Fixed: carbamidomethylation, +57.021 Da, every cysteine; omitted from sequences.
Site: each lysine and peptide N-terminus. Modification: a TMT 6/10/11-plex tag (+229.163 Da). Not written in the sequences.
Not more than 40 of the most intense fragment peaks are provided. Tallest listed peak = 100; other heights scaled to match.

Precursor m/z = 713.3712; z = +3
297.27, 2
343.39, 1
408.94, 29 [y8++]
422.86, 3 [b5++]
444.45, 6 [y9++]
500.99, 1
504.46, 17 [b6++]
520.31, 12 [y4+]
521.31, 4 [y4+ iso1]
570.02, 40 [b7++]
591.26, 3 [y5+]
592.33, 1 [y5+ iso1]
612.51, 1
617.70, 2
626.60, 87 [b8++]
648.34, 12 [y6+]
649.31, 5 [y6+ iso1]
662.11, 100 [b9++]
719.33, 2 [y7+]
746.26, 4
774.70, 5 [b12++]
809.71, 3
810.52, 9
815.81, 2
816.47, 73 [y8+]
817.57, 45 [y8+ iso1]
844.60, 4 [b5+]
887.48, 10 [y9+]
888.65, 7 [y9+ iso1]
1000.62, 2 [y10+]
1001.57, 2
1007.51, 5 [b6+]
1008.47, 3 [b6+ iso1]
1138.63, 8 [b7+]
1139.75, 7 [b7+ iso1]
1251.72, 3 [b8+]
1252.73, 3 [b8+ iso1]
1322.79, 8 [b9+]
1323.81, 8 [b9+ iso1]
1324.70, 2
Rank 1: LPM[Oxidation]QEYMIAPAGAPTFR, secure, 99%
PTMs: oxidation on M3 | Molecular formula: C94[13C]4H153N22[15N]O26S2 | Error: +0.7 ppm | Bond coverage: 9 of 16 | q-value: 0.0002 | Protein: phosphopyruvate hydratase (PAPYR_1396, A0SNX4) | Protein positions: 162-178 | Organism: Paratrimastix pyriformis

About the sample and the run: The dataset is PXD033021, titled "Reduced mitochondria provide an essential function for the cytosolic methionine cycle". The sample derives from Paratrimastix pyriformis. Sample conditions: material: cells; tmt channels: differential centrifugation subcellular fractions (LOPIT). Protease for the digest: trypsin. Fragmentation: CID; instrument: Orbitrap Fusion. Fragments were measured at unit resolution, so match them within 0.5 m/z.